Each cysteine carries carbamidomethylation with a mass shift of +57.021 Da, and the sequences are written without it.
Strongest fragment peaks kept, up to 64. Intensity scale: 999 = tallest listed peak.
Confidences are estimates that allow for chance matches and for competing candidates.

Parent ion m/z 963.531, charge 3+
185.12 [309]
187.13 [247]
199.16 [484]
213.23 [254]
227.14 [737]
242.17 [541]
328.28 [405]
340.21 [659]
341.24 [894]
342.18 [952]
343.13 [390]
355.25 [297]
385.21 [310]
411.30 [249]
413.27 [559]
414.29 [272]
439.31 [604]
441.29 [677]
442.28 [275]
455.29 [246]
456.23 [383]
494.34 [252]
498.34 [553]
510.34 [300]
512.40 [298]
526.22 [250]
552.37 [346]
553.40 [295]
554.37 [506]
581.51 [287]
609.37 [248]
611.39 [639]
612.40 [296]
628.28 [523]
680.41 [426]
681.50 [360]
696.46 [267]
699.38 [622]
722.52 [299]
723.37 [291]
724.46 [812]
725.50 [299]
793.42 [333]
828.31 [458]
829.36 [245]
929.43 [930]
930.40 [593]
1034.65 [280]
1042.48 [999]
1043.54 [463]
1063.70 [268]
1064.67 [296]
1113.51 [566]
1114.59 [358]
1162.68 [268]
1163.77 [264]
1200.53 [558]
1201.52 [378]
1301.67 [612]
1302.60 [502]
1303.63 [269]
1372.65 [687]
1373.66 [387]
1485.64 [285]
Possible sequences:
  LLDVIGLPELVIQLATSAITEAGDDWK[Label:13C(6)15N(2)] [0.99]
PTMs: a heavy SILAC label on K27
Chemical formula: C125[13C]6H214N28[15N]2O42
Monoisotopic mass: 2887.5674 Da
Intensity explained: 63%
Backbone bonds with an ion: 21 of 26
Source protein: Nuclear pore complex protein Nup160 (NUP160, Q12769)
Taxon: Homo sapiens
Measured neutral mass: 2887.571 Da
Order taken from the database: E9-L10, I12-Q13, G23-D24, W26-K27
Fragment matches:
a2	199.16
b2	227.14
y2	341.24
b3	342.18
b8++	411.30
b4	441.29
b4 isotope	442.28
y3	456.23
b5	554.37
b6	611.39
b6 isotope	612.40
y5	628.28
a7	696.46
y6	699.38
b7	724.46
b7 isotope	725.50
y7	828.31
y7 isotope	829.36
y8	929.43
y8 isotope	930.40
y19++	1034.65
y9	1042.48
y9 isotope	1043.54
b10	1063.70
y10	1113.51
y10 isotope	1114.59
b11	1162.68
y11	1200.53
y11 isotope	1201.52
y12	1301.67
y12 isotope	1302.60
y13	1372.65
y13 isotope	1373.66
y14	1485.64

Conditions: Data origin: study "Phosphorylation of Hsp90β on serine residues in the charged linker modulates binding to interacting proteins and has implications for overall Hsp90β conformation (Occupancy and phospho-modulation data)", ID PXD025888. This one is from Homo sapiens. The spectra were recorded on Orbitrap Fusion. Low-resolution MS/MS; allow 0.5 m/z on fragment masses.